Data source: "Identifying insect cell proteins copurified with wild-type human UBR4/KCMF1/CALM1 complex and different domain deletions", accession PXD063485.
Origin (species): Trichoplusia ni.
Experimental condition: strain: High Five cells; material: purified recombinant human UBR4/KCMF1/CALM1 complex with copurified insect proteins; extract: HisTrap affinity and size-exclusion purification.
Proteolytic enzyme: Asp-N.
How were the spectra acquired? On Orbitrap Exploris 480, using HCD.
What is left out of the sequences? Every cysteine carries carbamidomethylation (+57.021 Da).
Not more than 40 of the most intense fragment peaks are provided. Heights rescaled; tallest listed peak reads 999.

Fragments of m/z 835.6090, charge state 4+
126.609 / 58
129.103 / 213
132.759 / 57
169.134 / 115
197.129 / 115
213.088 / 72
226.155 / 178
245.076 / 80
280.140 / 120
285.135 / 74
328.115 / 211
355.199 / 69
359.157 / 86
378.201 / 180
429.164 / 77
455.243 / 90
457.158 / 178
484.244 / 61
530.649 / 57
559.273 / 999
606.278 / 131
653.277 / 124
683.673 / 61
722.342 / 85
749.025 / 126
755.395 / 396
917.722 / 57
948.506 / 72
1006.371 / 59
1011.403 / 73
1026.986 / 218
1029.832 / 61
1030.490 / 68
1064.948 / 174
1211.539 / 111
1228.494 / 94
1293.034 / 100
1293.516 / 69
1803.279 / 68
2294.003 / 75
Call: DKN(deam)SLYCEKALGECSEGGEPDDEPVPKEEG
Assignment confidence: 55%
Other contenders: none close
Observed mass: 3338.407 Da
Identified fragments: int(PV-CO) at 169.134, int(PV) at 197.129, int(PD) at 213.088, int(PK) at 226.155, int(DE) at 245.076, b(5)^2+ at 280.140, int(PDD) at 328.115, int(PKE) at 355.199, b(3) at 359.157, y(7)^2+ at 378.201, b(4)-NH3 at 429.164, int(EPDD) at 457.158, int(PKEE) at 484.244, b(5) at 559.273, y(11)^2+ at 606.278, int(PDDEPV) at 653.277, b(6) at 722.342, y(7) at 755.395, b(8) at 1011.403, b(19)^2+ at 1064.948, y(11) at 1211.539, b(22)^2+ at 1228.494, b(23)^2+ at 1293.034